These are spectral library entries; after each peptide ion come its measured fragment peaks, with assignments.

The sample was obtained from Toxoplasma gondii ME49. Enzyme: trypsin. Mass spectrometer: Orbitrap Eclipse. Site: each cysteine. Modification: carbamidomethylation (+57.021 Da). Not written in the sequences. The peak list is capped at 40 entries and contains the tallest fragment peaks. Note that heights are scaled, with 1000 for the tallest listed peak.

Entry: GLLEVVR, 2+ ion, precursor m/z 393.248
  pico 72.081 intens. 70 "immonium V"
  pico 84.080 intens. 29
  pico 86.096 intens. 1000 "immonium L/I"
  pico 101.071 intens. 24
  pico 102.055 intens. 26 "immonium E"
  pico 110.071 intens. 65
  pico 112.086 intens. 25 "immonium R-17"
  pico 116.070 intens. 25
  pico 120.081 intens. 89
  pico 129.102 intens. 46
  pico 136.076 intens. 40
  pico 142.097 intens. 38
  pico 143.118 intens. 683 "a2"
  pico 147.113 intens. 44
  pico 149.023 intens. 32
  pico 156.077 intens. 62
  pico 157.133 intens. 103
  pico 158.092 intens. 66 "y1-17"
  pico 171.113 intens. 170 "b2"
  pico 171.149 intens. 25 "int(VV-28)"
  pico 175.119 intens. 289 "y1"
  pico 185.128 intens. 22
  pico 199.143 intens. 26 "int(VV)"
  pico 199.180 intens. 27
  pico 201.123 intens. 37 "int(EV-28)"
  pico 215.139 intens. 120 "int(LE-28)"
  pico 229.118 intens. 42 "int(EV)"
  pico 243.134 intens. 151 "int(LE)"
  pico 257.161 intens. 116 "y2-17"
  pico 260.197 intens. 27
  pico 274.188 intens. 71 "y2"
  pico 299.172 intens. 30
  pico 303.146 intens. 36
  pico 342.202 intens. 54 "int(LEV)"
  pico 356.229 intens. 32 "y3-17"
  pico 373.256 intens. 344 "y3"
  pico 472.289 intens. 21
  pico 484.288 intens. 80 "y4-18"
  pico 502.299 intens. 595 "y4"
  pico 615.383 intens. 662 "y5"
ID confidence: 0.99

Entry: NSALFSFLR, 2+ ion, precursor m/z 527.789
  pico 86.096 intens. 259 "immonium L/I"
  pico 87.055 intens. 50 "a1"
  pico 88.039 intens. 49
  pico 110.071 intens. 37
  pico 115.050 intens. 28
  pico 120.081 intens. 123 "immonium F"
  pico 129.066 intens. 40
  pico 129.102 intens. 31
  pico 131.081 intens. 33 "int(SA-28)"
  pico 136.076 intens. 35
  pico 157.061 intens. 74
  pico 157.133 intens. 37
  pico 159.076 intens. 27 "int(SA)"
  pico 174.088 intens. 176 "a2"
  pico 175.119 intens. 101 "y1"
  pico 184.072 intens. 41 "b2-18"
  pico 202.082 intens. 426 "b2"
  pico 227.114 intens. 48
  pico 233.165 intens. 41 "int(LF-28)"
  pico 238.084 intens. 30
  pico 245.124 intens. 31 "a3"
  pico 255.109 intens. 109 "b3-18"
  pico 256.093 intens. 69 "b3-17"
  pico 261.160 intens. 29 "int(LF)"
  pico 271.177 intens. 39 "y2-17"
  pico 273.120 intens. 322 "b3"
  pico 348.191 intens. 27 "int(LFS)"
  pico 386.203 intens. 36 "b4"
  pico 435.274 intens. 55 "y3"
  pico 473.246 intens. 29
  pico 496.274 intens. 55
  pico 522.304 intens. 373 "y4"
  pico 616.367 intens. 36
  pico 651.359 intens. 32 "y5-18"
  pico 652.341 intens. 29 "y5-17"
  pico 669.372 intens. 1000 "y5"
  pico 782.456 intens. 711 "y6"
  pico 853.492 intens. 586 "y7"
  pico 940.525 intens. 86 "y8"
  pico 950.507 intens. 205
ID confidence: 0.99

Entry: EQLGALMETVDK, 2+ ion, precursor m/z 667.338
  pico 101.071 intens. 31 "immonium Q"
  pico 102.055 intens. 134 "a1"
  pico 110.071 intens. 58
  pico 120.081 intens. 83
  pico 129.065 intens. 269 "int(GA)"
  pico 129.101 intens. 71 "y1-18"
  pico 132.716 intens. 34
  pico 147.076 intens. 116
  pico 147.113 intens. 86 "y1"
  pico 161.549 intens. 40
  pico 171.113 intens. 71 "int(LG)"
  pico 173.128 intens. 52
  pico 175.118 intens. 59
  pico 212.103 intens. 92
  pico 223.071 intens. 58
  pico 240.072 intens. 64
  pico 240.098 intens. 488 "b2-18"
  pico 241.083 intens. 70 "b2-17"
  pico 242.149 intens. 105 "int(QL)"
  pico 258.108 intens. 435 "b2"
  pico 262.140 intens. 180 "y2"
  pico 325.188 intens. 142
  pico 353.183 intens. 302 "b3-18"
  pico 361.206 intens. 86 "y3"
  pico 393.176 intens. 52
  pico 410.204 intens. 361 "b4-18"
  pico 462.257 intens. 274 "y4"
  pico 481.245 intens. 140 "b5-18"
  pico 502.241 intens. 55
  pico 573.294 intens. 81 "y5-18"
  pico 591.300 intens. 257 "y5"
  pico 594.325 intens. 83 "b6-18"
  pico 684.336 intens. 75
  pico 722.343 intens. 506 "y6"
  pico 835.427 intens. 524 "y7"
  pico 906.461 intens. 246 "y8"
  pico 963.483 intens. 1000 "y9"
  pico 997.824 intens. 57
  pico 1058.558 intens. 58 "y10-18"
  pico 1076.567 intens. 680 "y10"
ID confidence: 0.99

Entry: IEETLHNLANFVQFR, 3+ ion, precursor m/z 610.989
  pico 110.071 intens. 516 "immonium H"
  pico 120.081 intens. 489 "immonium F"
  pico 129.102 intens. 162
  pico 136.076 intens. 132
  pico 175.119 intens. 229 "y1"
  pico 181.522 intens. 358
  pico 215.139 intens. 814 "a2"
  pico 243.134 intens. 585 "b2"
  pico 252.109 intens. 175 "int(HN)"
  pico 322.189 intens. 200 "y2"
  pico 450.248 intens. 498 "y3"
  pico 461.755 intens. 200
  pico 549.316 intens. 685 "y4"
  pico 595.286 intens. 151
  pico 623.330 intens. 350 "y10(2+)"
  pico 623.833 intens. 447 "y10(2+) 13C"
  pico 680.372 intens. 216
  pico 696.382 intens. 428 "y5"
  pico 708.367 intens. 158
  pico 724.321 intens. 168
  pico 785.915 intens. 181 "y13-18(2+)"
  pico 786.414 intens. 401
  pico 786.904 intens. 199
  pico 794.912 intens. 158 "y13(2+)"
  pico 795.421 intens. 457
  pico 810.427 intens. 1000 "y6"
  pico 837.414 intens. 426 "b7"
  pico 841.923 intens. 139
  pico 850.432 intens. 157 "y14-18(2+)"
  pico 850.932 intens. 415 "y14-17(2+)"
  pico 859.426 intens. 196
  pico 859.937 intens. 759
  pico 881.464 intens. 654 "y7"
  pico 994.549 intens. 394 "y8"
  pico 995.537 intens. 321
  pico 1022.514 intens. 143
  pico 1108.591 intens. 797 "y9"
  pico 1245.643 intens. 266 "y10"
  pico 1246.665 intens. 268
  pico 1431.617 intens. 163
ID confidence: 0.99